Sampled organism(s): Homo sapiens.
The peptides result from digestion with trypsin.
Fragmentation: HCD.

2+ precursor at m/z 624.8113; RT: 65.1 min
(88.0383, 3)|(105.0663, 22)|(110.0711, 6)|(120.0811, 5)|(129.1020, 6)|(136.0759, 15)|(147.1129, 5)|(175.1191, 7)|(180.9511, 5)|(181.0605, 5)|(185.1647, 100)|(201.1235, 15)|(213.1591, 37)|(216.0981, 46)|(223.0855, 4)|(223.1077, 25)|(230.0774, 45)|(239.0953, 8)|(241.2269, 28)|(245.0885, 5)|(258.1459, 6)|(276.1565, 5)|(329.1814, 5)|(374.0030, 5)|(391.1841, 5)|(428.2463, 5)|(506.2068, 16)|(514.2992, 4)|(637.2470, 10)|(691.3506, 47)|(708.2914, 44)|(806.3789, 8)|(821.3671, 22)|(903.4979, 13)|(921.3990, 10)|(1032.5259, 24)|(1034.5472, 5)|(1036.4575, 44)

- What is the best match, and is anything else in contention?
  VISQIAMN[Deamidated]DEK 99%

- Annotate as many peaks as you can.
  y1+ = 147.11, y2+ = 276.16, y3+ = 391.18, y4+ = 506.21, y5+ = 637.25, y6+ = 708.29, y7+ = 821.37, y9+ = 1036.46, b2+ = 213.16, b4+ = 428.25, y1-H2O+ = 129.10, y2-H2O+ = 258.15, a2+ = 185.16, int(IS) = 201.12, int(SQ) = 216.10, int(ISQ) = 329.18, imm D = 88.04

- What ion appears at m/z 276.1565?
  At m/z 276.1565: y2+, corresponding to the last 2 residues (EK), charge 1+.

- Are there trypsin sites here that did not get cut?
  None.